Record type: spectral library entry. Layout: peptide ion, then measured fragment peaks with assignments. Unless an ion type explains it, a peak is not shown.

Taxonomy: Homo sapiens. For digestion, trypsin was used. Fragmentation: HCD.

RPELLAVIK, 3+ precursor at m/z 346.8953
BEGIN PEAKS
• 129.10,34 y1-H2O
• 130.09,17 y1-NH3
• 143.12,12 internal AV-CO
• 147.11,41 y1
• 157.13,6 internal LA-CO
• 171.11,17 internal AV
• 185.13,6 internal LA
• 242.19,10 y2-H2O
• 254.16,37 b2
• 260.20,49 y2
• 359.27,21 y3
• 365.19,26 b3-H2O
• 383.20,89 b3
• 430.30,60 y4
• 468.29,28 a4
• 496.29,100 b4
• 543.39,14 y5
• 581.38,5 a5
• 609.37,15 b5
END PEAKS
Conf.: confident

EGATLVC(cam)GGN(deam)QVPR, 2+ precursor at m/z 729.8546
BEGIN PEAKS
• 175.12,29 y1
• 187.14,14 internal TL-CO
• 215.14,18 internal TL
• 255.14,11 y2-NH3
• 258.11,10 b3
• 272.17,37 y2
• 341.15,36 b4-H2O
• 359.16,18 b4
• 454.23,28 b5-H2O
• 472.24,11 b5
• 499.30,85 y4
• 614.33,12 y5
• 888.40,100 y8
• 987.47,73 y9
• 1100.55,21 y10
END PEAKS
Conf.: fairly confident